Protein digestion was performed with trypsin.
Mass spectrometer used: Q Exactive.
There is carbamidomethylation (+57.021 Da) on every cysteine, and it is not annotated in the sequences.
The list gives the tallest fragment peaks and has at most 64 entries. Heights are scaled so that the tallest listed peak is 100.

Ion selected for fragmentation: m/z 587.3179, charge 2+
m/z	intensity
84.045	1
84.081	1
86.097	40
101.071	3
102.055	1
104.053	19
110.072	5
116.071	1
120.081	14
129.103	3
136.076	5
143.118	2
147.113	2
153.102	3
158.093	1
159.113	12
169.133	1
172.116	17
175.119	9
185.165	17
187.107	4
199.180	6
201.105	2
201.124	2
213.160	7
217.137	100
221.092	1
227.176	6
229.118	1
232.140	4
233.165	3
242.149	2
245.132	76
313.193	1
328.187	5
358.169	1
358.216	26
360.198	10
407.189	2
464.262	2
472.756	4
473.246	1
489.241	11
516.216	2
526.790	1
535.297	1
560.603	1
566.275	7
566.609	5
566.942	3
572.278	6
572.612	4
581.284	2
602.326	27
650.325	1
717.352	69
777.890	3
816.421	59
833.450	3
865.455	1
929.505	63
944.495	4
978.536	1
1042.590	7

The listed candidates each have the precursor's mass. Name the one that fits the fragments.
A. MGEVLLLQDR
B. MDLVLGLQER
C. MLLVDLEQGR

Answer: C

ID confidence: 99%
Ion assignments: 217.137: a2, 245.132: b2, 717.352: y6, 929.505: y8, 816.421: y7, 86.097: L/I immonium, 602.326: y5, 358.216: b3, 104.053: M immonium, 185.165: int. LV-CO, 489.241: y4, 360.198: y3, 175.119: y1, 1042.590: y9, 213.160: int. LV, 199.180: int. LL-CO, 227.176: int. LL, 328.187: int. LVD, 232.140: y2, 101.071: Q immonium, 201.124: int. DL-CO, 158.093: y1-NH3, 84.045: E-H2O immonium, 102.055: E immonium, 229.118: int. DL